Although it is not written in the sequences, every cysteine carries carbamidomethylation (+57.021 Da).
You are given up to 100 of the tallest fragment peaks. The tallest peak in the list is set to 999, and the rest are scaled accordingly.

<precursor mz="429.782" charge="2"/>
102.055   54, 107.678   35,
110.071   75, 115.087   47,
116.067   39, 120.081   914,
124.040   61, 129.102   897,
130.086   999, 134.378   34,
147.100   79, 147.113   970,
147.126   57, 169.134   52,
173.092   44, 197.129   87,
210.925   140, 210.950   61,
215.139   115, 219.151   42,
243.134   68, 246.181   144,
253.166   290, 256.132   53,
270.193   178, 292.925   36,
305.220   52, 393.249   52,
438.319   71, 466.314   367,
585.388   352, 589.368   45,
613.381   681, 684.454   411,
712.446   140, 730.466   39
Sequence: LRPVFVK
Certainty: 0.98
Mods: none | Calculated mass: 857.5487 Da | Share of listed intensity explained: 85% | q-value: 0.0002 | Residues the ladder does not order: L1-R2, P3-V4
Peak annotations:
147.113	y1
246.181	y2
393.249	y3
589.368	y5
270.193	b2
466.314	b4
613.381	b5
712.446	b6
129.102	y1-H2O
130.086	y1-NH3
253.166	b2-NH3
438.319	a4
585.388	a5
684.454	a6
169.134	PV-CO internal
197.129	PV internal
120.081	F immonium

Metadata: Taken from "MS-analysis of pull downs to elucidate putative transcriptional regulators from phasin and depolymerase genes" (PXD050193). This one is from Cupriavidus necator H16. Sample details: strain: Re2058/pCB113 (derived from H16); material: promoter pull-down eluate from crude protein extract; medium: mineral salts medium with canola oil and urea; treatment: promoter DNA pull-down. Proteins were digested with trypsin. The spectra were recorded on Q Exactive HF. Where isotope peaks gave a fragment's charge, it was converted to its singly charged m/z.